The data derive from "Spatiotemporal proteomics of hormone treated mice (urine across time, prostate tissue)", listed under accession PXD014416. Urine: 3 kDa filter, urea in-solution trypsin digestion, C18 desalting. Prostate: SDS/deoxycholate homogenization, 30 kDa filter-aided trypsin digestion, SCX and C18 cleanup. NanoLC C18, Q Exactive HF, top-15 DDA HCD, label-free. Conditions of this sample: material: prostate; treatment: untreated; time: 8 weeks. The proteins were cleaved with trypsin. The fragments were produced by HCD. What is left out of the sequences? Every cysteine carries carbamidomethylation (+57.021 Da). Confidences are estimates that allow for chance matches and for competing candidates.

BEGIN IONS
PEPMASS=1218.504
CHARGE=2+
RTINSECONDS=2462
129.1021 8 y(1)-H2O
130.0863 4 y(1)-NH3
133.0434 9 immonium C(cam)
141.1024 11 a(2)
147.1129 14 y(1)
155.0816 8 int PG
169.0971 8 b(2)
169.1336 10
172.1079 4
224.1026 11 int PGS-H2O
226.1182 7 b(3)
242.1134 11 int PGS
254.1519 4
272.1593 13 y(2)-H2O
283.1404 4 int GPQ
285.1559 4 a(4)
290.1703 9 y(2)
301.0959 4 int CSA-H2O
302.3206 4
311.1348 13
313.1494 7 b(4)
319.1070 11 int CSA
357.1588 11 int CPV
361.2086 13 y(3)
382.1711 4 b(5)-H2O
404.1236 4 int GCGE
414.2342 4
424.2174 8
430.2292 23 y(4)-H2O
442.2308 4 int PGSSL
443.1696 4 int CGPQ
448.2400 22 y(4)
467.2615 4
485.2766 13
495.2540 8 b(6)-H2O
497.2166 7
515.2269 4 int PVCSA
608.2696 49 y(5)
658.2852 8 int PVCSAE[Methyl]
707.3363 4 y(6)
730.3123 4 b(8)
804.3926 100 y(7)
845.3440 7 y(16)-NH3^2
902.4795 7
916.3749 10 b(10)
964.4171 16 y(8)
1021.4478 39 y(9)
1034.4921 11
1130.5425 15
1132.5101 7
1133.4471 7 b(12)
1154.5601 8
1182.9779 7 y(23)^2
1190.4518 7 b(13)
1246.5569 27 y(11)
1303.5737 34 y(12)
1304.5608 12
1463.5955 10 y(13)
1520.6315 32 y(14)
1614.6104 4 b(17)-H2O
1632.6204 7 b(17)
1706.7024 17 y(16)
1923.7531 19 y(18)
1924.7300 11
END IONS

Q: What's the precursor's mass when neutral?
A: M = (m/z − 1.00728) × 2 = 2434.993 Da.

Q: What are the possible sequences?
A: APGSSLGCGEGCGPQGCPVCSAE[Methyl]K
P(correct): 0.90

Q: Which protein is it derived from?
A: Mucin-2 (Fcgbpl1, E9PVG8), residues 2193 to 2216.

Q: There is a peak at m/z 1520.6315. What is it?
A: It is y(14) at m/z 1520.6315: the last 14 residues (GCGPQGCPVCSAEK), charge 1+.